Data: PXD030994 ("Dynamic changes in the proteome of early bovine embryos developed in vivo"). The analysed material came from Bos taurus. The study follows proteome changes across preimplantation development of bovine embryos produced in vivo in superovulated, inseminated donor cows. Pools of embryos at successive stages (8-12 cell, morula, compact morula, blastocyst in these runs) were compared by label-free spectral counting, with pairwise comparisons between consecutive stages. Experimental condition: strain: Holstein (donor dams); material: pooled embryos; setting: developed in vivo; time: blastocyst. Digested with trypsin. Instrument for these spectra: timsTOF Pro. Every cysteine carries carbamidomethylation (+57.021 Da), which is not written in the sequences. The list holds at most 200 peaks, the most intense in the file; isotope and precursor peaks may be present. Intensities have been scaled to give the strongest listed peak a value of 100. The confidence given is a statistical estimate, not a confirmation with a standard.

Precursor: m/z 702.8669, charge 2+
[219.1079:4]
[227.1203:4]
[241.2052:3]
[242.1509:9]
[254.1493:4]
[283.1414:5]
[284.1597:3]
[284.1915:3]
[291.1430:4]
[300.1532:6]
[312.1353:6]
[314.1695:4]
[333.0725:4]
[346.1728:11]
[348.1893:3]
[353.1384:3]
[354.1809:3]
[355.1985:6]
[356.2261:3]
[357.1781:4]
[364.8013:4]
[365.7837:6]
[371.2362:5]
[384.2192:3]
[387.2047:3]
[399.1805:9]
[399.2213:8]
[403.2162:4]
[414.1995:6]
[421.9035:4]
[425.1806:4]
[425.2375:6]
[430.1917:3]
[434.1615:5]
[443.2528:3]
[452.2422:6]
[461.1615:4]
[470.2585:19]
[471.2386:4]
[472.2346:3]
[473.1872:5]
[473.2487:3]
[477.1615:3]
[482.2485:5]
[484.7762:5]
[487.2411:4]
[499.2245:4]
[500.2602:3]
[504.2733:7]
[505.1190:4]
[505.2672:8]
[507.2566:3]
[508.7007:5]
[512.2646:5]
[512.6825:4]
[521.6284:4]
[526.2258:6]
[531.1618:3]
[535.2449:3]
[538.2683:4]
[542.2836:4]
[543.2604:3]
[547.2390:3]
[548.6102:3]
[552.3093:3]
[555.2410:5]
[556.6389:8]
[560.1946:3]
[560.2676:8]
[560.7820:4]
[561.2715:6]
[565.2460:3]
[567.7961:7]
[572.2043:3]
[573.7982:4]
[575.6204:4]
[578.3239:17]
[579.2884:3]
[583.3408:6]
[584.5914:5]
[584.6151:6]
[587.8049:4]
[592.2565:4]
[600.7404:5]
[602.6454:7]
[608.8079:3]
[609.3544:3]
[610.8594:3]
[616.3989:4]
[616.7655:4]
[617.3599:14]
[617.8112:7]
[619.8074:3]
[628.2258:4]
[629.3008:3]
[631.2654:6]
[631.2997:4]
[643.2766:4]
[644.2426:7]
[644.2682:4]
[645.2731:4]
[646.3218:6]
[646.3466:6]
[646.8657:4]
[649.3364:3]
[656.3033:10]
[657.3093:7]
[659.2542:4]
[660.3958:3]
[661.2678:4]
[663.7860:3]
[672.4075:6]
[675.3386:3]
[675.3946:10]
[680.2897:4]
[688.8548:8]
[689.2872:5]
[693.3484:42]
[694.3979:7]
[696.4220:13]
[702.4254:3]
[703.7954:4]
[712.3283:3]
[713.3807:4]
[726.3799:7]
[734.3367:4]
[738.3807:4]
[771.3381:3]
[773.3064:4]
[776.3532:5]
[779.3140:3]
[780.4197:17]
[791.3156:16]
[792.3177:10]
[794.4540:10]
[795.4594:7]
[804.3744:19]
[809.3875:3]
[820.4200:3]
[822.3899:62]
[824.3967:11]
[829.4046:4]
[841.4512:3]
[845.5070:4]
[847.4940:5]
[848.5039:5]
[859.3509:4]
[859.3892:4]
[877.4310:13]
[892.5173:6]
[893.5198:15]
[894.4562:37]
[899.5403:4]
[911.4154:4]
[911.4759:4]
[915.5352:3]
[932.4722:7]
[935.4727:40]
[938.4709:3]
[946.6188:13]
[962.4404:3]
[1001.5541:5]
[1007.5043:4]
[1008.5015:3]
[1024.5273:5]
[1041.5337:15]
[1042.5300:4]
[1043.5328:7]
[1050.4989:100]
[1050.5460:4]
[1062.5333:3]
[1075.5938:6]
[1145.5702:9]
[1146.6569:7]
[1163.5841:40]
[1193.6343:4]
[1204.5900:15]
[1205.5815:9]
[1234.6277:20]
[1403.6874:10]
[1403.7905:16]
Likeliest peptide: GLALDLEDGNFIK (0.99)
Modifications: none; Elemental formula: C63H101N15O21; Calculated monoisotopic mass: 1403.7296 Da; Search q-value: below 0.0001; Protein: 5'-nucleotidase domain-containing protein 1 (NT5DC1, Q2TBU5); Protein positions: 65-77; Precursor neutral mass: 1403.719 Da
Fragment assignments: 242.1509 b3+; 300.1532 internal ALD; 434.1615 internal DGNF; 452.2422 b5-H2O+; 470.2585 b5+; 471.2386 internal LDLE; 473.1872 internal DLED; 504.2733 y4-NH3+; 578.3239 y5+; 583.3408 b6+; 608.8079 y11-H2O++; 617.8112 y11++; 675.3386 y6-H2O+; 693.3484 y6+; 804.3744 y7-H2O+; 809.3875 b8-H2O+; 822.3899 y7+; 935.4727 y8+; 1050.4989 y9+; 1145.5702 y10-H2O+; 1163.5841 y10+; 1234.6277 y11+
Probably co-isolated: VTYFNYLSELR (2+), giving 617.3599 y5+; 780.4197 y6+; 894.4562 y7+; 1041.5337 y8+; 1204.5900 y9+